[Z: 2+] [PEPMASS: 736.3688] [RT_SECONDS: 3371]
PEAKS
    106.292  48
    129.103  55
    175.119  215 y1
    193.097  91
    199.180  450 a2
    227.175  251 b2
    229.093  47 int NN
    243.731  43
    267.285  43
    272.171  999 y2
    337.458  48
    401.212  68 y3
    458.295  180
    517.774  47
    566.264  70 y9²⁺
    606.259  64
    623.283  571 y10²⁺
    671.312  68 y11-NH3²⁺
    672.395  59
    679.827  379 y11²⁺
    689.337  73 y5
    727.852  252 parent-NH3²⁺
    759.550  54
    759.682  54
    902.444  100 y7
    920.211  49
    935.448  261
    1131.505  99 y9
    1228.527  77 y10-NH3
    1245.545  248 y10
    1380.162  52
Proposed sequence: ILNNDNVC[Carbamidomethyl]KEPR, probability 99%
Modified residues: carbamidomethylation on C8
Chemical formula: C60H102N20O21S
Cleavages seen: 8 of 11
Protein: Non-specific serine/threonine protein kinase (TRIADDRAFT_27989, B3S191)
Protein positions: 69-80
Observed mass: 1470.723 Da
Order not shown by the fragments: N4-D5, N6-V7, C8-K9

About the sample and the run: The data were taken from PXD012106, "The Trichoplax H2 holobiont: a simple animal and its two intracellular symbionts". Sample species: Trichoplax sp. H2. Conditions of this sample: material: whole animals. The proteins had been digested by trypsin. Mass spectrometer: Q Exactive. Fragmentation method: HCD.